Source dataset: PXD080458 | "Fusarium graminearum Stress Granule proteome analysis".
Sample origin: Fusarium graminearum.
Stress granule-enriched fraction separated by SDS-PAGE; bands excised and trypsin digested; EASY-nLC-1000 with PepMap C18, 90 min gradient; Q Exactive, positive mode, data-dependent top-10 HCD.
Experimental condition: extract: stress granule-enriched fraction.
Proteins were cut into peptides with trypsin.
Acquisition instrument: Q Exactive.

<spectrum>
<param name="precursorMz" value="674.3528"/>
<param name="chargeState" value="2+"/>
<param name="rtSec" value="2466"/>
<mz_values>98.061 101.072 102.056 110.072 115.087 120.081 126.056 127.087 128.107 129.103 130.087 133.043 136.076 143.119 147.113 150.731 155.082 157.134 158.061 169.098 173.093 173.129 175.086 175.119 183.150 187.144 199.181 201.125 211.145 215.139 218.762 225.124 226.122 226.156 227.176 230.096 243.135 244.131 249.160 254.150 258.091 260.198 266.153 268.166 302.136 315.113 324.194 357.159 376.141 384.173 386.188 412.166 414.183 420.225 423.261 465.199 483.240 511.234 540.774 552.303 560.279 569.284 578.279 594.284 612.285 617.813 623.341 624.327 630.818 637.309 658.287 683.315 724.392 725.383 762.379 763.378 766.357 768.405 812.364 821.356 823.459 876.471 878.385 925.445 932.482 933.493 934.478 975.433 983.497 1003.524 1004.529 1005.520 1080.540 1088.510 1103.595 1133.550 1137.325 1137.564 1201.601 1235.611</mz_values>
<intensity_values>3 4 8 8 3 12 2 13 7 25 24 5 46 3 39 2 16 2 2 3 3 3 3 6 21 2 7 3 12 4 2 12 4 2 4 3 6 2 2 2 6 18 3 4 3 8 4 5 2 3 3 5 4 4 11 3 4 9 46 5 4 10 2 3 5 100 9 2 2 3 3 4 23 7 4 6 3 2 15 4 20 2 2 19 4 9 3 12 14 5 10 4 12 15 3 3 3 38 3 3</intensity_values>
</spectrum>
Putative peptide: LPGPC(cam)VTAEYIK (99%)
Formula: C61H98N14O18S; Calculated mass: 1346.6904 Da; Precursor mass error: +0.5 ppm; Cleavages seen: 11 of 11; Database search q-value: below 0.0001; Precursor neutral mass: 1346.691 Da; Stretches of unproven order: none
Peak annotations: 102.056 E immonium | 127.087 int. PG-CO | 129.103 y1-H2O | 130.087 y1-NH3 | 133.043 C(cam) immonium | 136.076 Y immonium | 147.113 y1 | 155.082 int. PG | 173.093 int. TA | 173.129 int. VT-CO | 183.150 a2 | 201.125 int. VT | 211.145 b2 | 230.096 int. PC(cam)-CO | 258.091 int. PC(cam) | 260.198 y2 | 268.166 b3 | 302.136 int. TAE | 315.113 int. GPC(cam) | 357.159 int. PC(cam)V | 412.166 int. PGPC(cam) | 414.183 int. GPC(cam)V | 423.261 y3 | 465.199 int. TAEY | 483.240 y8-H2O²⁺ | 511.234 int. PGPC(cam)V | 540.774 y9²⁺ | 552.303 y4 | 560.279 y10-H2O²⁺ | 569.284 y10²⁺ | 612.285 int. PGPC(cam)VT | 617.813 y11²⁺ | 623.341 y5 | 658.287 int. PC(cam)VTAE | 724.392 y6 | 823.459 y7 | 925.445 b9 | 983.497 y8 | 1080.540 y9 | 1088.510 b10 | 1137.564 y10 | 1201.601 b11